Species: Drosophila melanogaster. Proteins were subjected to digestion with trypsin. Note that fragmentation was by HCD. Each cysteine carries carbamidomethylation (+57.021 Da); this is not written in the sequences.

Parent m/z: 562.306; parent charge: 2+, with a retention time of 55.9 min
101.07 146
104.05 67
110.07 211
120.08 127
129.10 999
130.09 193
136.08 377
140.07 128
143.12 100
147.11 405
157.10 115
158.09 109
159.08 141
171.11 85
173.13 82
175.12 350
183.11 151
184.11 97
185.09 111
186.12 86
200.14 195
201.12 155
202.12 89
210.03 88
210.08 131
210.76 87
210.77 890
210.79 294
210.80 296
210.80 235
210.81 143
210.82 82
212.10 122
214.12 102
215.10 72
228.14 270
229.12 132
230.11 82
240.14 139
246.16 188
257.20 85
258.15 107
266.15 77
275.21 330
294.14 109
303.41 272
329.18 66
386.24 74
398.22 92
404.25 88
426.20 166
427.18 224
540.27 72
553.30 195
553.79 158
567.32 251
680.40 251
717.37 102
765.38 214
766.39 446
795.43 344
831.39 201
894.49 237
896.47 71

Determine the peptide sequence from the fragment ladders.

The precursor has m/z 562.306 and charge 2+, which gives a neutral mass of 1122.597 Da.

The y series is read from the C-terminus and starts from water plus a proton (19.018):
y1 147.11: +128.09 = K
y2 275.21: +128.10 = K
y3 404.25: +129.04 = E
y4 567.32: +163.07 = Y
y5 680.40: +113.08 = L/I
y6 795.43: +115.03 = D
y7 894.49: +99.06 = V
Spacing between the final y ion and MH+: 229.11 = perhaps Q + T (order unknown)

b series, read from the N-terminus, beginning at a proton (1.007):
b2 230.11: +229.10 = perhaps Q + T (order unknown)
b3 329.18: +99.07 = V

Reading, N- to C-terminus: <gap 229.10>VDLYEKK (unresolved stretches are given as masses). Leu and Ile weigh the same, so both are written L.

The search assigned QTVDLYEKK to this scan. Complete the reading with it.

229.10 Da is QT, whose residues add up to 229.106.
Peptide mass: 1122.592 Da (calculated).

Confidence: firm
Peaks accounted for: a1 (101.07), y1-H2O (129.10), y1-NH3 (130.09), immonium Y (136.08), y1 (147.11), a2 (202.12), b2-H2O (212.10), b2 (230.11), y2-H2O (257.20), y2 (275.21), b3 (329.18), y3-H2O (386.24), y6++ (398.22), y3 (404.25), b4-H2O (426.20), b4-NH3 (427.18), b5-NH3 (540.27), p-H2O++ (553.30), p-NH3++ (553.79), y4 (567.32), y5 (680.40), y6 (795.43), b7-H2O (831.39), y7 (894.49)